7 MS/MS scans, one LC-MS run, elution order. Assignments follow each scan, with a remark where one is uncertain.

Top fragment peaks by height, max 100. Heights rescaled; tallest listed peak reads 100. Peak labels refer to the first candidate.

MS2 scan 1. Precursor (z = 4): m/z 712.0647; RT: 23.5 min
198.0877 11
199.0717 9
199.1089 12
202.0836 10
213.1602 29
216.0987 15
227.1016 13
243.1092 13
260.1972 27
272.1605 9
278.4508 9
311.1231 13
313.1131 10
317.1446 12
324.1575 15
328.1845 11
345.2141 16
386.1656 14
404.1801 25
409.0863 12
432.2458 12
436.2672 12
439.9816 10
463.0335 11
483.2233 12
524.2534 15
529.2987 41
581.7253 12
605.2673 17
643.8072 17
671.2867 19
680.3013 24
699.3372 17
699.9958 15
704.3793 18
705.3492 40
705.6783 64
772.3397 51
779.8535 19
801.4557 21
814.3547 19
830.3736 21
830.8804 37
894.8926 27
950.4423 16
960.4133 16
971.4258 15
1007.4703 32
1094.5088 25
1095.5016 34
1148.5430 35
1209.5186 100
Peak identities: {"260.1972": "y2 +LK", "704.3793": "y6", "1148.5430": "y10", "779.8535": "y14^2", "830.3736": "y15^2 +T", "894.8926": "y16^2 +E", "317.1446": "b3 +TSQ", "404.1801": "b4 +S", "814.3547": "b8", "386.1656": "b4-H2O", "483.2233": "b5-H2O", "324.1575": "int(PPE)", "830.8804": "y15^2+i"}
ID: TSQSPPESNQETSDAHNQSDAMNQLK with an M+1 precursor
Assignment confidence: 75%
Next best: TSQSPPESN(deam)QETSDAHNQSDAMNQLK (prob. 10%)
The 1 Da shift has two readings: isotope or deamidation.

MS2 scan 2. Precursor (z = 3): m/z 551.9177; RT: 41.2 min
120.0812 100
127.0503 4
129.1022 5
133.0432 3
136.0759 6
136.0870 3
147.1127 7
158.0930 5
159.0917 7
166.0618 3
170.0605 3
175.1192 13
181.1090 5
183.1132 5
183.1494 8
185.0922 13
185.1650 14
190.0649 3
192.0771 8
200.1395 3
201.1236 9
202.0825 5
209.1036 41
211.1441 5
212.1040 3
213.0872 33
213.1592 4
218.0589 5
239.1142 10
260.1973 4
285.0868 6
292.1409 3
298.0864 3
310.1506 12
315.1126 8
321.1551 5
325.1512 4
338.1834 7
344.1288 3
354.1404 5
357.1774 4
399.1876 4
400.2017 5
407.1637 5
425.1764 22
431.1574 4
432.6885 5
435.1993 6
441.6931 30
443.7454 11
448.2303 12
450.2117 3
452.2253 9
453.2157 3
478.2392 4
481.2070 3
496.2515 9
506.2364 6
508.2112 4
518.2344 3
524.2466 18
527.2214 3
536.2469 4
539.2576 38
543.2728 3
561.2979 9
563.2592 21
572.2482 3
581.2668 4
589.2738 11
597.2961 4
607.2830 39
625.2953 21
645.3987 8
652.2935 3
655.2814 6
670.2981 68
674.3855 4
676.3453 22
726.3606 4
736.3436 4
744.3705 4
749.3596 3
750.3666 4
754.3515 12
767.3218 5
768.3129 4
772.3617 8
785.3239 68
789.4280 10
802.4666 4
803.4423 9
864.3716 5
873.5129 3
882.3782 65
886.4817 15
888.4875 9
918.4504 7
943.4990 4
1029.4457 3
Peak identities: {"175.1192": "y1 +R", "338.1834": "y2 +Y", "452.2253": "y3 +N", "539.2576": "y4 +S", "670.2981": "y5 +M", "785.3239": "y6 +D", "882.3782": "y7 +P", "441.6931": "y7^2", "1029.4457": "y8 +F", "209.1036": "b2 +AH", "310.1506": "b3 +T", "425.1764": "b4 +D", "524.2466": "b5 +V", "625.2953": "b6 +T", "772.3617": "b7 +F", "158.0930": "y1-NH3", "321.1551": "y2-NH3", "435.1993": "y3-NH3", "652.2935": "y5-H2O", "767.3218": "y6-H2O", "864.3716": "y7-H2O", "432.6885": "y7-H2O^2", "292.1409": "b3-H2O", "407.1637": "b4-H2O", "506.2364": "b5-H2O", "607.2830": "b6-H2O", "754.3515": "b7-H2O", "181.1090": "a2", "496.2515": "a5", "597.2961": "a6", "744.3705": "a7", "183.1132": "int(VT-H2O)", "185.0922": "int(PD-CO)", "201.1236": "int(VT)", "202.0825": "int(SN)", "213.0872": "int(PD)", "239.1142": "int(HT)", "344.1288": "int(PDM)", "354.1404": "int(HTD)", "431.1574": "int(PDMS)", "120.0812": "imm. F", "136.0759": "imm. Y"}
ID: AHTDVTFPDMSNYR
Assignment confidence: 99%
Matched intensity: 68%
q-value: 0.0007

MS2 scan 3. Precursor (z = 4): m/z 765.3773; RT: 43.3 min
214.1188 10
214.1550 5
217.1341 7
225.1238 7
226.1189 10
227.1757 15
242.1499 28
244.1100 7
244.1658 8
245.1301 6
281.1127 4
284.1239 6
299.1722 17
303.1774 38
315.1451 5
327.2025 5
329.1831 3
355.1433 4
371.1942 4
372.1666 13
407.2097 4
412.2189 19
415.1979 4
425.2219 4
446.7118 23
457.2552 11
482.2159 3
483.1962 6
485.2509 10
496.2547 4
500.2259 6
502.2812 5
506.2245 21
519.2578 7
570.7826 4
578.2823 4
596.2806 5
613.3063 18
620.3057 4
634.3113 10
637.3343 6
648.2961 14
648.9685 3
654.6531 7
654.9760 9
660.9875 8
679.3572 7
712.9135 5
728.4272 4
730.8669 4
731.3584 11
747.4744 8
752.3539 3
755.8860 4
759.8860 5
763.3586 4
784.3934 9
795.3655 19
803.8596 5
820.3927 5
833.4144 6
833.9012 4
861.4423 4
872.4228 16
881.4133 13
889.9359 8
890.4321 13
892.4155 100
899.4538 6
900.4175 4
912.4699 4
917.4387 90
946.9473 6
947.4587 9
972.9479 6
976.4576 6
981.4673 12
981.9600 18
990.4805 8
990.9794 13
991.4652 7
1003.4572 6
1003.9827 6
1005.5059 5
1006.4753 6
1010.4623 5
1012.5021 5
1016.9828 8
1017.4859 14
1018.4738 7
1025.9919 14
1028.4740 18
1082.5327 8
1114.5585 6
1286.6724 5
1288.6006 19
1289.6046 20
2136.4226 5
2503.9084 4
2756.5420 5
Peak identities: {"303.1774": "y2 +QR", "519.2578": "y4 +TD", "648.2961": "y5 +E", "795.3655": "y6 +F", "892.4155": "y7 +P", "446.7118": "y7^2", "1005.5059": "y8 +L", "214.1188": "b2 +VN", "327.2025": "b3 +L", "679.3572": "b6 +QHS", "881.4133": "b8 +SD", "730.8669": "b13^2", "889.9359": "b16^2 +GFN", "946.9473": "b17^2 +N", "990.4805": "b18^2 +S", "1025.9919": "b19^2 +A", "1082.5327": "b20^2 +L", "981.4673": "b18-H2O^2", "981.9600": "b18-NH3^2", "1016.9828": "b19-H2O^2", "1017.4859": "b19-NH3^2", "890.4321": "b16^2+i", "990.9794": "b18^2+i"}
ID: VNLQHSSDTRPPQGFNNSALPFETDQR with an M+3 precursor
Assignment confidence: 99%
Matched intensity: 35%
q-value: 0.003

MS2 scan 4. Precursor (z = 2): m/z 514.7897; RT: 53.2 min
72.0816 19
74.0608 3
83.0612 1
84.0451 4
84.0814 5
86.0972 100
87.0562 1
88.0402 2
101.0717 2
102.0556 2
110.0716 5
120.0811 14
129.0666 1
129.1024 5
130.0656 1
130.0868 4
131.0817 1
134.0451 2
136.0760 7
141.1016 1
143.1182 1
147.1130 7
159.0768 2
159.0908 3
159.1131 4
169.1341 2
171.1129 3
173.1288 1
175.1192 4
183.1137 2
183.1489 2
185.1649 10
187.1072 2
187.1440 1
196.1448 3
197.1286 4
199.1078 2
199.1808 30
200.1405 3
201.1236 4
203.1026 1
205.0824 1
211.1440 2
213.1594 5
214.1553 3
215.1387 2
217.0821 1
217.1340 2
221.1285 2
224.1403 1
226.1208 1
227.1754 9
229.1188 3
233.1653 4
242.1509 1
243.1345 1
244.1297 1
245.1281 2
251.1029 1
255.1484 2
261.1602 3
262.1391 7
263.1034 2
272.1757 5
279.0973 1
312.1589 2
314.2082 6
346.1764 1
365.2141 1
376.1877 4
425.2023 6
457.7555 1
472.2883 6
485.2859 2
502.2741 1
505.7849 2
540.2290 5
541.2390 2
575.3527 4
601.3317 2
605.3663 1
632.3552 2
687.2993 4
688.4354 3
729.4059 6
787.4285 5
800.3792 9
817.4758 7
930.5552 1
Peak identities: {"175.1192": "y1 +R", "472.2883": "y4 +PLS", "601.3317": "y5 +E", "787.4285": "y7 +SV", "242.1509": "b2 +QL", "245.1281": "y2-NH3", "224.1403": "b2-H2O", "312.1589": "b3-NH3", "101.0717": "a1", "214.1553": "a2", "505.7849": "parent-H2O^2", "72.0816": "imm. V", "84.0451": "imm. E-H2O", "86.0972": "imm. L/I", "102.0556": "imm. E"}
ID: QLSVEPLSR
Assignment confidence: 30%

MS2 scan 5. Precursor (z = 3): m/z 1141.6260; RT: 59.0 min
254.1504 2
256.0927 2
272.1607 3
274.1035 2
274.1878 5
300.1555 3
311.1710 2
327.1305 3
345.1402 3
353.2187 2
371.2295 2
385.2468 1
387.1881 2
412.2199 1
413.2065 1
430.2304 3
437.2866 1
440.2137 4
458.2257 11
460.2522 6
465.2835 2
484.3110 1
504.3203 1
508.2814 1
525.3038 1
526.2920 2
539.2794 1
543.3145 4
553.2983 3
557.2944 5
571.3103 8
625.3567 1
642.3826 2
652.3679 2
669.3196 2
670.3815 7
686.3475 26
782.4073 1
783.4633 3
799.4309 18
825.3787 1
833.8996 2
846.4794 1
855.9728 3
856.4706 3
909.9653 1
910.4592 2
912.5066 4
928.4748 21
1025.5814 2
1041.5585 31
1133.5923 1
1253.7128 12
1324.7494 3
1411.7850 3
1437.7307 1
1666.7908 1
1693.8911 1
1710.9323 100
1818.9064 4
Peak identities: {"553.2983": "b6", "799.4309": "b8 +FV", "912.5066": "b9 +I", "1041.5585": "b10 +E", "525.3038": "a6"}
ID: AEPLAAFVIESGLFISGRNGEASIPSAHINLLK with an M+1 precursor
Assignment confidence: 50%

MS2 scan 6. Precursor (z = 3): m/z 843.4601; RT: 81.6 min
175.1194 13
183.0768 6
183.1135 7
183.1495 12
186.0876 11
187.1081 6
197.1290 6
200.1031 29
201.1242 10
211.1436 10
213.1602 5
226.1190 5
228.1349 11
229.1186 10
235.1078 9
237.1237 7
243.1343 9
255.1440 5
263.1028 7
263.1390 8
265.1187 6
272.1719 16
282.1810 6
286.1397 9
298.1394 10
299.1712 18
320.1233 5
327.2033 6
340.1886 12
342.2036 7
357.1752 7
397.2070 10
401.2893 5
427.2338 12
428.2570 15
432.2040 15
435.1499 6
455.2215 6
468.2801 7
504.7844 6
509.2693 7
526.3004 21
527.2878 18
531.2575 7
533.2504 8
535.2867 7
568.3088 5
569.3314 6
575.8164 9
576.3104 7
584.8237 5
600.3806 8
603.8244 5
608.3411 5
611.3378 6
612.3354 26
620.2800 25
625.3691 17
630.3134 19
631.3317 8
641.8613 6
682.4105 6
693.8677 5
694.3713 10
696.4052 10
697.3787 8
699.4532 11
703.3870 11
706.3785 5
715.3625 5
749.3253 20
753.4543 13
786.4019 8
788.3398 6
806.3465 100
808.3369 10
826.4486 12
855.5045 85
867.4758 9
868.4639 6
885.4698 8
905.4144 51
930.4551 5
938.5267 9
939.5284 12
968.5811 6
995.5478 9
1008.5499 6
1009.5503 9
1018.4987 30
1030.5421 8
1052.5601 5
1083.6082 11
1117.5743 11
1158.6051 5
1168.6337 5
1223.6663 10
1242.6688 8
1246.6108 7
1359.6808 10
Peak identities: {"175.1194": "y1 +R", "401.2893": "y3 +II", "855.5045": "y8", "428.2570": "y8^2", "968.5811": "y9 +I", "1083.6082": "y10 +D", "531.2575": "b5", "826.4486": "b8 +VPV", "939.5284": "b9 +L", "786.4019": "y15-NH3^2", "1008.5499": "b10-H2O", "1009.5503": "b10-NH3"}
ID: TPFGQVPVLSVDGFDIPQSAAIIR with an M+1 precursor
Assignment confidence: 90%
Matched intensity: 16%
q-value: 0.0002

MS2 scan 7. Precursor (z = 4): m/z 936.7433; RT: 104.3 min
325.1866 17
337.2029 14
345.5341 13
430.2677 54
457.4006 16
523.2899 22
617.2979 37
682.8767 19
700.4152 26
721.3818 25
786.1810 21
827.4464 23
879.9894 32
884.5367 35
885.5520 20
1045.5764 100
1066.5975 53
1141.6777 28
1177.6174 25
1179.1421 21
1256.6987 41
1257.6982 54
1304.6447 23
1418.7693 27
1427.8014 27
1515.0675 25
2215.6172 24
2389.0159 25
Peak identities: {"430.2677": "y4", "721.3818": "y6 +YQ", "1045.5764": "y9 +PVQ", "523.2899": "y9^2", "1304.6447": "y11 +QM", "617.2979": "b5", "827.4464": "b7 +PI", "325.1866": "int(PVQ)"}
ID: KIEDMPISAVGSDVLATIEDQILQMPVQYQPSVK with an M+1 precursor
Assignment confidence: 60%

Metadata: Enzyme used for proteolysis: trypsin. Tandem mass spectra were obtained by HCD.